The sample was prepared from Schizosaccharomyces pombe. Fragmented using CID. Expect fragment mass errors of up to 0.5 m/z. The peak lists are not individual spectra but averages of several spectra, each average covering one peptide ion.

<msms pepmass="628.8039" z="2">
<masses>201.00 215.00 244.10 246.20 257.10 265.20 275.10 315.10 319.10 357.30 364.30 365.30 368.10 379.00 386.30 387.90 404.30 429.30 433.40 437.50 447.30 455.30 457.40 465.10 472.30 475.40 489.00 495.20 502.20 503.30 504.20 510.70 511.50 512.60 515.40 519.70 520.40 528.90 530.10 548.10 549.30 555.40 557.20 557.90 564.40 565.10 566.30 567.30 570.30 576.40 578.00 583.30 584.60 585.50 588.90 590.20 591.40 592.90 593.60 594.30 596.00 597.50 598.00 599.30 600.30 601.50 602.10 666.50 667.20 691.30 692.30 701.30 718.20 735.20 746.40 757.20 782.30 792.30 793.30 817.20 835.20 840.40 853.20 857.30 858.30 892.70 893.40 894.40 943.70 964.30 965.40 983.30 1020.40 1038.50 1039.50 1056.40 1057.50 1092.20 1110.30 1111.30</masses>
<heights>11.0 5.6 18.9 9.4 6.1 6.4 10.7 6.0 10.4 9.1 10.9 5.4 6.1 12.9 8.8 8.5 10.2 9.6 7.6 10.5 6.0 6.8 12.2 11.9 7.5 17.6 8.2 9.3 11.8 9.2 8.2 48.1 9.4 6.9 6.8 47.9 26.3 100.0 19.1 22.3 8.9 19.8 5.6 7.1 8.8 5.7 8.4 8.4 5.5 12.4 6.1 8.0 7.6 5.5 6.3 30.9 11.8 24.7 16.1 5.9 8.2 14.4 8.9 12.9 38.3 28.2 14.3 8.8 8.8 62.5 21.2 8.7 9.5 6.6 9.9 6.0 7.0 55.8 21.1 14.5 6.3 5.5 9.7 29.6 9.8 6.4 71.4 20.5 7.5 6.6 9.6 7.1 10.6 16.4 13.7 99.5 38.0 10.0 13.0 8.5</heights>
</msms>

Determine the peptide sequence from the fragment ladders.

The 2+ precursor at m/z 628.8039 corresponds to a neutral mass of 1255.593 Da.

y ladder as read from the C-terminus, with water plus a proton (19.018) as the base:
y2 275.10: +256.08 = perhaps K/Q + K/Q
y3 404.30: +129.20 = E
y? 590.20: +185.90 = a gap that could be W, or A + D, or E + G, or S + V
y? 691.30: +101.10 = T
y? 792.30: +101.00 = T
y? 893.40: +101.10 = T
y? 1056.40: +163.00 = Y
From the final y ion to the full peptide (MH+): 200.20 = a gap that could be A + E, or C + P, or L/I + S, or T + V

b series, N-terminal end first, starting from the mass of a proton (1.007):
b2 201.00: +199.99 = a gap that could be A + E, or C + P, or L/I + S, or T + V
b4 465.10: +264.10 = a gap that could be T + Y
b5 566.30: +101.20 = T
b6 667.20: +100.90 = T
b7 782.30: +115.10 = D

b 782.30 plus y 404.30 differs from the neutral mass plus two protons by 71.01 = A

Partial sequence: [gap 199.99]YTTTDAE[gap 256.08].

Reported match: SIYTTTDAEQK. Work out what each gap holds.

SI weighs 200.116, for the gap of 199.99.
QK weighs 256.154, for the gap of 256.08.
Total: 1255.593 Da calculated, 1255.593 Da from the precursor.

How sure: 99%
Peak annotations: 275.10: y2; 404.30: y3; 590.20: y5; 691.30: y6; 792.30: y7; 893.40: y8; 1056.40: y9; 528.90: y9^2+; 201.00: b2; 465.10: b4; 566.30: b5; 667.20: b6; 782.30: b7; 257.10: y2-H2O; 519.70: y9-H2O^2+; 964.30: b9-H2O; 692.30: y6 13C; 793.30: y7 13C; 894.40: y8 13C; 1057.50: y9 13C